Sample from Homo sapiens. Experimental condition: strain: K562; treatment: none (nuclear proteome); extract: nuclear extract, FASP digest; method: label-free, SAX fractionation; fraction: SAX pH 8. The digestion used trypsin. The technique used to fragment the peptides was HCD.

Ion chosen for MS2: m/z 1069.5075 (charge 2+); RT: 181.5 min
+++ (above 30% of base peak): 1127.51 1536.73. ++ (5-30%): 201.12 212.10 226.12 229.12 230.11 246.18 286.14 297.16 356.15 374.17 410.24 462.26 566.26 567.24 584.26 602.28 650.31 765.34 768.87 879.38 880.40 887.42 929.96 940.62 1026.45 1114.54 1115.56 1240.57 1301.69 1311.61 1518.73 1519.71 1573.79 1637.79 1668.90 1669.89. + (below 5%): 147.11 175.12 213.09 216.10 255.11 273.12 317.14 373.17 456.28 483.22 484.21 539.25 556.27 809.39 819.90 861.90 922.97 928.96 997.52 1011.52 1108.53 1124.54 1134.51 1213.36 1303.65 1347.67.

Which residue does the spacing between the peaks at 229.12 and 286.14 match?
Delta = 57.02; match: glycine (G) (residue mass 57.02).

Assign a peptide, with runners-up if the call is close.
DLGSQTPQALTFNDGMSEVK
Certainty: confident

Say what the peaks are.
147.11 y1
201.12 a2
212.10 QT-H2O internal
216.10 SQ internal
226.12 PQ internal
229.12 b2
230.11 QT internal
246.18 y2
255.11 GSQ-H2O internal
273.12 GSQ internal
286.14 b3
297.16 PQA internal
317.14 SQT internal
373.17 b4
410.24 PQAL internal
462.26 y4
483.22 b5-H2O
584.26 b6-H2O
602.28 b6
650.31 y6
765.34 y7
768.87 y14++
809.39 b8-H2O
879.38 y8
880.40 b9-H2O
1011.52 b10
1026.45 y9
1127.51 y10
1240.57 y11
1311.61 y12
1518.73 y14-H2O
1519.71 y14-NH3
1536.73 y14
1637.79 y15

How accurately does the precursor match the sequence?
The error is +0.3 ppm relative to the theoretical m/z of 1069.5072.

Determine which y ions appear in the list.
y1, y2, y4, y6, y7, y8, y9, y10, y11, y12, y14 and y15.